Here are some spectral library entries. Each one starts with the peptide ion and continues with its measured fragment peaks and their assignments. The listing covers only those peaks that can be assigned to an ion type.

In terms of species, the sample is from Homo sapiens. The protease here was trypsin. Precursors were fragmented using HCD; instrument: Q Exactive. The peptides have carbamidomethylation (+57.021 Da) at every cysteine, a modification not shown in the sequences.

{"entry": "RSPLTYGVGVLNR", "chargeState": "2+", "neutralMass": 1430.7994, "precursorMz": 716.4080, "mz_values": [112.087, 129.102, 136.076, 157.097, 157.108, 158.092, 175.119, 185.092, 216.145, 227.114, 228.134, 244.140, 272.135, 385.218, 454.275, 466.251, 555.325, 558.335, 594.838, 707.400, 707.893, 714.424, 718.387, 775.409, 846.482, 874.474, 877.485, 931.497, 978.533, 1002.570, 1030.567, 1115.660, 1143.651, 1188.672, 1229.694, 1257.692, 1275.704], "intensity_values": [60, 124, 60, 15, 178, 38, 254, 29, 40, 60, 32, 136, 91, 42, 18, 19, 18, 17, 37, 342, 1000, 40, 40, 45, 18, 81, 73, 121, 88, 62, 139, 30, 74, 361, 34, 180, 276], "annotation": ["imm R-NH3", "internal GV-CO", "imm Y", "internal GV", "y1-H2O", "y1-NH3", "y1", "internal SP", "a2", "b2-NH3", "internal LN", "b2", "y2-NH3", "y3-NH3", "b4", "b9++", "b5", "y5", "y11++", "parent-H2O++", "parent-NH3++", "y7", "b6", "b7", "a8", "b8", "y8", "b9", "y9", "a10", "b10", "a11", "b11", "y11", "a12", "b12", "y12"]}
Conf.: 99%

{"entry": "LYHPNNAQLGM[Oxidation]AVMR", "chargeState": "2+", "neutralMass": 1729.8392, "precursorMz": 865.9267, "mz_values": [110.071, 136.076, 175.119, 212.103, 235.119, 249.160, 301.129, 306.160, 326.147, 396.202, 414.213, 476.265, 616.323, 627.323, 659.323, 680.320, 695.853, 696.353, 727.851, 729.408, 793.407, 810.387, 833.925, 834.427, 857.467, 921.463, 928.502, 938.450, 992.508, 1042.549, 1106.538, 1156.584, 1220.577, 1253.640, 1300.620, 1317.638], "intensity_values": [793, 33, 70, 31, 129, 43, 58, 34, 29, 211, 925, 26, 75, 78, 121, 58, 138, 148, 148, 34, 52, 29, 232, 294, 44, 47, 46, 37, 44, 70, 53, 130, 69, 1000, 45, 616], "annotation": ["imm H", "imm Y", "y1", "internal PN", "internal HP", "a2", "internal YH", "y2", "internal PNN", "b3-H2O", "b3", "y4", "y6-CH4SO", "y12-CH4SO++", "y12++", "y6", "y13-CH4SO++", "y13-CH4SO++ iso1", "y13++", "y7-CH4SO", "y7", "b7", "parent-CH4SO++", "parent-CH4SO++ iso1", "y8-CH4SO", "y8", "y9-CH4SO", "b8", "y9", "y10-CH4SO", "y10", "y11-CH4SO", "y11", "y12-CH4SO", "y12-NH3", "y12"]}
Conf.: 99%

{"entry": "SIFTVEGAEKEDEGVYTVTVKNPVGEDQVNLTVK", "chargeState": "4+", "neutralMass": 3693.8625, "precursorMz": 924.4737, "mz_values": [120.081, 129.102, 136.076, 147.113, 173.128, 201.123, 228.170, 231.113, 246.181, 247.108, 249.124, 265.118, 330.183, 347.229, 348.192, 431.229, 443.262, 449.239, 460.313, 530.297, 574.356, 649.851, 673.424, 746.841, 770.919, 801.482, 820.453, 870.977, 916.511, 920.517, 971.035, 1044.060, 1045.556, 1049.862, 1052.568, 1102.573, 1199.092, 1201.645, 1298.695, 1306.612, 1412.738, 1492.678, 1540.833, 1591.748], "intensity_values": [284, 499, 354, 131, 1000, 518, 89, 92, 104, 84, 120, 87, 85, 174, 148, 268, 124, 177, 73, 228, 250, 105, 169, 109, 180, 161, 125, 285, 189, 179, 233, 73, 95, 81, 297, 900, 173, 72, 762, 68, 362, 206, 122, 140], "annotation": ["imm F", "y1-H2O", "imm Y", "y1", "a2", "b2", "y2-H2O", "internal FT-H2O", "y2", "internal YT-H2O", "internal FT", "internal YT", "b3-H2O", "y3", "b3", "b4-H2O", "internal TVKN", "b4", "y4", "b5-H2O", "y5", "y12++", "y6", "b14++", "y14++", "y7", "y15++", "y16++", "y8", "y17++", "y18++", "y19-NH3++", "y9", "y29+++", "y19++", "y10", "b22++", "y11", "y12", "b12", "y13", "b14", "y14", "b15"]}
Conf.: 99%

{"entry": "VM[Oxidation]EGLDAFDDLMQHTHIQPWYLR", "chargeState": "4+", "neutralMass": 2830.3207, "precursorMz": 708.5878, "mz_values": [101.071, 102.055, 104.053, 110.071, 120.081, 136.076, 143.118, 159.076, 159.092, 171.113, 175.119, 183.113, 187.071, 201.124, 229.118, 247.111, 263.103, 277.085, 286.140, 367.702, 451.266, 637.345, 661.283, 668.324, 675.856, 730.880, 731.378, 732.320, 734.398, 805.403, 861.949, 862.454, 919.460, 967.968, 968.466, 975.542, 976.973, 1042.002, 1050.509, 1086.023, 1086.527, 1112.601, 1143.542, 1213.643, 1350.700], "intensity_values": [98, 84, 124, 318, 1000, 182, 113, 73, 114, 100, 188, 77, 132, 59, 62, 156, 40, 114, 102, 39, 76, 68, 76, 82, 112, 83, 103, 74, 597, 196, 128, 357, 187, 41, 74, 148, 222, 70, 188, 77, 115, 168, 117, 144, 91], "annotation": ["imm Q", "imm E", "imm M", "imm H", "imm F", "imm Y", "internal GL-CO", "internal EG-CO", "imm W", "internal GL", "y1", "b2-CH4SO", "internal EG", "internal LD-CO", "internal LD", "b2", "internal FD", "internal M[Oxidation]E", "internal GLD", "y5++", "y3", "y4", "b6", "b7-CH4SO", "y10++", "y11-H2O++", "y11-NH3++", "b7", "y5", "y12++", "y13++", "y6", "y14++", "y15-H2O++", "y15-NH3++", "y7", "y15++", "y16-NH3++", "y16++", "y17++", "y17++ iso1", "y8", "y18++", "y9", "y10"]}
Conf.: 99%